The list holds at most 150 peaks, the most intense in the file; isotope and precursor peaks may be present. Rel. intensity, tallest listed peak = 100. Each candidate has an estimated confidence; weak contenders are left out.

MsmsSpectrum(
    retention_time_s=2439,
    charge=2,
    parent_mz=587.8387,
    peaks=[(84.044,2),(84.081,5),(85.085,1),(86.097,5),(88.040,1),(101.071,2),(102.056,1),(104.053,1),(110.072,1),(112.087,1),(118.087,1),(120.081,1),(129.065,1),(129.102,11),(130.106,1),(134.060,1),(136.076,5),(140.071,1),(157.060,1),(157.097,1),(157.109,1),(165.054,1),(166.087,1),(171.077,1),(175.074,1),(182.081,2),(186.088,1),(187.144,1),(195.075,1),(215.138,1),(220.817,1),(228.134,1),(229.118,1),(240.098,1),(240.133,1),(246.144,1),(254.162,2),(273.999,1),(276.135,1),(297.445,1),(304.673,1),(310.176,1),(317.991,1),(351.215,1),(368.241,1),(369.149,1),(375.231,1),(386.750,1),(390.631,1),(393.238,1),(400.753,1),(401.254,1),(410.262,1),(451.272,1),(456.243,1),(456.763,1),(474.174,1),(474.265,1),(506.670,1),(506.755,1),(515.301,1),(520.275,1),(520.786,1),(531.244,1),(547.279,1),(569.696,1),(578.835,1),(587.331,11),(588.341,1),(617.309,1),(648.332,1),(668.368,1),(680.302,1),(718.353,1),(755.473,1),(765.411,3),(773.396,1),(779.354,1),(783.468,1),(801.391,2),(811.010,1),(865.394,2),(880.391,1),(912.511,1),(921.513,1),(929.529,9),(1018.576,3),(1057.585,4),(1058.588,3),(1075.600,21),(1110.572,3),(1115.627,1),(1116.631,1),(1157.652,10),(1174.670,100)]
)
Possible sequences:
- RPRPPPVEQV 0.90
Modified residues: none
Elemental formula: C52H87N17O14
Theoretical neutral mass: 1173.6618 Da
Backbone bonds with an ion: 8 of 9
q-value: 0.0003
Protein: Fas-activated serine/threonine kinase (FASTK, Q14296)
Protein's organism: Homo sapiens
Precursor neutral mass: 1173.663 Da
Order taken from the database: none
Assigned peaks:
parent 1174.670
b8 929.529
b9 1057.585
y7 765.411
y9 1018.576
b9 isotope 1058.588
b2 254.162
immonium E-H2O 84.044
immonium Q 101.071
b8-NH3 912.511
y8 921.513
immonium E 102.056
b3 410.262
y2-NH3 229.118
parent-H2O²⁺ 578.835
b7-NH3 783.468
y2-H2O 228.134
y6 668.368
y4-H2O 456.243
immonium R-NH3 112.087
b6²⁺ 351.215
b8-NH3²⁺ 456.763
y2 246.144
b9-NH3²⁺ 520.786
b3-NH3 393.238
b7²⁺ 400.753
y1 118.087

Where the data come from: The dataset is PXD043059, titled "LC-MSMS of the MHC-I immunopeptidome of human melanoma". The specimen is from Homo sapiens. Experimental condition: extract: MHC class I immunoprecipitated peptides. The analysis was done without digesting the sample with a protease. Instrument = orbitrap.